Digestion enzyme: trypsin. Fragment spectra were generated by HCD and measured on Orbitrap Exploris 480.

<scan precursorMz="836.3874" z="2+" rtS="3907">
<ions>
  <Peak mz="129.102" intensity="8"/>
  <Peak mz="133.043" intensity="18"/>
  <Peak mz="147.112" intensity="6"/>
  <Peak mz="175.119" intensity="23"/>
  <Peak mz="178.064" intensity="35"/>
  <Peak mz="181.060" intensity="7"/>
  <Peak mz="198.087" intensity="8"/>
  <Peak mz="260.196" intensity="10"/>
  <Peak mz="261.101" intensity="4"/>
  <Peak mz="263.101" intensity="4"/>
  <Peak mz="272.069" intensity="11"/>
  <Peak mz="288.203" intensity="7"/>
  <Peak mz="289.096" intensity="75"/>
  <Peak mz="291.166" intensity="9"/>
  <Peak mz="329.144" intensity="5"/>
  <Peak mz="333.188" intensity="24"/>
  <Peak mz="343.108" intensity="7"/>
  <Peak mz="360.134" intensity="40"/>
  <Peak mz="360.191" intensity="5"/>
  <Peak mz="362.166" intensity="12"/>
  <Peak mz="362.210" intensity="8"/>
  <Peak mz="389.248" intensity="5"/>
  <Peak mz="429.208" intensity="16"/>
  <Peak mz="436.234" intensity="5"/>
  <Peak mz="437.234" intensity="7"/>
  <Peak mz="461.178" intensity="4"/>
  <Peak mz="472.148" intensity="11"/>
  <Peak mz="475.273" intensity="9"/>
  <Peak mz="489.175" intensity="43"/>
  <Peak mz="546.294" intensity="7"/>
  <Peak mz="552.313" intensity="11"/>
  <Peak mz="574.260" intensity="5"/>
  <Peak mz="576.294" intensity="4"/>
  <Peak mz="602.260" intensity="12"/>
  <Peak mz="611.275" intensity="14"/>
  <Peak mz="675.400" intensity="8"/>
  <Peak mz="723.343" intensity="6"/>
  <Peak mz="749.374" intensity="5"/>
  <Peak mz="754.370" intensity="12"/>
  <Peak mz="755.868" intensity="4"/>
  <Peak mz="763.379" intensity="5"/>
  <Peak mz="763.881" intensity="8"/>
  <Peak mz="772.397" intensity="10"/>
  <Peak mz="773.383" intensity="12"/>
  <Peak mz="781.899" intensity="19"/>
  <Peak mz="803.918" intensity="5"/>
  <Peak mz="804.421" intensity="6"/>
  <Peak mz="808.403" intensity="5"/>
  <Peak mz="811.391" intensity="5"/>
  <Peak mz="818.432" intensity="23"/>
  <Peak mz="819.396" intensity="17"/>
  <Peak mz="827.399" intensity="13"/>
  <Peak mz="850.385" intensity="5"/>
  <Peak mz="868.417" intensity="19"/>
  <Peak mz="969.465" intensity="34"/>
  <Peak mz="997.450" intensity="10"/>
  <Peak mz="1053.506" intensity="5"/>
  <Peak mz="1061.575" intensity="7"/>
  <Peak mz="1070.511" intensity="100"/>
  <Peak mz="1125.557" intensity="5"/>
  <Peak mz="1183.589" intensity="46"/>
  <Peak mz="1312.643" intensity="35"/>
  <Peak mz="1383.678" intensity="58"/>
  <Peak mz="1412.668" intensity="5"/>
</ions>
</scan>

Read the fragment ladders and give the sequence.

The neutral mass is 1670.760 Da for the 2+ precursor at m/z 836.3874.

y fragments, read from the C-terminus, starting with one water and one proton (19.018):
y1 175.119: +156.101 = R
y2 288.203: +113.084 = L/I
y3 389.248: +101.045 = T
y4 552.313: +163.065 = Y
y6 754.370: +202.057 = a gap, perhaps D + S
y7 868.417: +114.047 = N
y8 969.465: +101.048 = T
y9 1070.511: +101.046 = T
y10 1183.589: +113.078 = L/I
y11 1312.643: +129.054 = E
y12 1383.678: +71.035 = A
End of the y ladder to MH+: 288.09 = a gap, perhaps C(+57.02) + Q

The b-ion series, read from the N-terminus, with a start of 1.007 (one proton):
b2 289.096: +288.089 = a gap, perhaps C(+57.02) + Q
b3 360.134: +71.038 = A
b4 489.175: +129.041 = E
b5 602.260: +113.085 = L/I

Reading, N- to C-terminus: <gap 288.089>AELTTN<gap 202.057>YTLR (unresolved stretches are given as masses). I and L are not distinguished.

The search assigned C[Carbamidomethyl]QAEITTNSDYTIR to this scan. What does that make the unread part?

- C[Carbamidomethyl]Q: calculated 288.089, observed 288.089
- SD: calculated 202.059, observed 202.057
Its calculated mass is 1670.757 Da, and the precursor gives 1670.760.

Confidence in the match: confident
Interpreted peaks: a1 133.043, y1 175.119, a2 261.101, b2-NH3 272.069, y2 288.203, b2 289.096, int(QAE) 329.144, b3-NH3 343.108, b3 360.134, y3 389.248, a4 461.178, b4-NH3 472.148, b4 489.175, y4 552.313, b5 602.260, y6 754.370, y7 868.417, y8 969.465, y9 1070.511, y10 1183.589, y11 1312.643, y12 1383.678